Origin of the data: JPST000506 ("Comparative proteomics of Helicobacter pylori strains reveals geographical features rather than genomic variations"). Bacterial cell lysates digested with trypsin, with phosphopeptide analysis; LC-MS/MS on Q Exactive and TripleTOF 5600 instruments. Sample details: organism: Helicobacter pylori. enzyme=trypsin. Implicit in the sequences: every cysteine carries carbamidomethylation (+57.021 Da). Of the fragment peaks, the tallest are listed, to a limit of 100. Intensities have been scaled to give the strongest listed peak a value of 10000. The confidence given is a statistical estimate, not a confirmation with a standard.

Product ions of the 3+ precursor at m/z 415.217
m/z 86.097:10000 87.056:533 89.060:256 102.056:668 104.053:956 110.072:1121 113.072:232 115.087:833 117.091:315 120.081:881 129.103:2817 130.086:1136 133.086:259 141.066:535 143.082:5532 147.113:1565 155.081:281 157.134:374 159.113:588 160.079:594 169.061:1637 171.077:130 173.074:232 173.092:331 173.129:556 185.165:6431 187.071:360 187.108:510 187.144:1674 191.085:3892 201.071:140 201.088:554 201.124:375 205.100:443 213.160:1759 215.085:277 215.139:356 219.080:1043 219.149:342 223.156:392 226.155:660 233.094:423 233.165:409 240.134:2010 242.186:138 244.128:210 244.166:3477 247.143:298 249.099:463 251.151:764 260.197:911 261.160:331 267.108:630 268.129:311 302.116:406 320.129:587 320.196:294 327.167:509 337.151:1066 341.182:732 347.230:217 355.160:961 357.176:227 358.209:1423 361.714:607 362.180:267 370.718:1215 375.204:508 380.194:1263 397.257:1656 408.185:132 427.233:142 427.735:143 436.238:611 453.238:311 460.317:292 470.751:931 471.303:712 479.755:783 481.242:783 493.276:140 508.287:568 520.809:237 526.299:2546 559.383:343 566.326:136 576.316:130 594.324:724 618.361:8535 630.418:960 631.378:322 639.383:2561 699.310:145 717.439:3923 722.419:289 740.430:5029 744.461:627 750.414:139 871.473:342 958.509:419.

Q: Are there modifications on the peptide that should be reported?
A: No modifications to list.

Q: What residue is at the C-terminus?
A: Residue: lysine (K).

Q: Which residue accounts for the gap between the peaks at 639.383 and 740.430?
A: The gap is 101.047, which matches threonine (T), residue mass 101.048.

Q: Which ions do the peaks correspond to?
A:
Imm-L/I: 86.097
y6: 740.430
y1-H2O: 129.103
y5: 639.383
y4: 526.299
y3: 397.257
b2-H2O: 169.061
y1: 147.113
internal LEH: 380.194
y6^2: 370.718
y1-NH3: 130.086
Imm-H: 110.072
b4-H2O: 355.160
Imm-M: 104.053
y8-H2O^2: 470.751
y2: 260.197
y8^2: 479.755
internal TLEH: 481.242
a1: 102.056
y7^2: 436.238
y6-H2O^2: 361.714
internal SMT: 320.129
y4-H2O: 508.287
y8: 958.509
internal SMT-H2O: 302.116
b2: 187.071
y7: 871.473
b3-H2O: 268.129
y5^2: 320.196
y6-H2O: 722.419
internal LEH-H2O: 362.180
internal GVS: 244.128
y7-H2O^2 M+1: 427.735
y7-H2O^2: 427.233
internal LEHL: 493.276
y2-H2O: 242.186

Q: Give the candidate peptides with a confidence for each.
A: EGVSMTLEHLK 0.99

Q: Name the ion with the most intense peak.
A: m/z 86.097 is assigned as Imm-L/I, that is, the immonium ion of leucine or isoleucine.

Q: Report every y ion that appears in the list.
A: y1, y2, y3, y4, y5, y6, y7 and y8.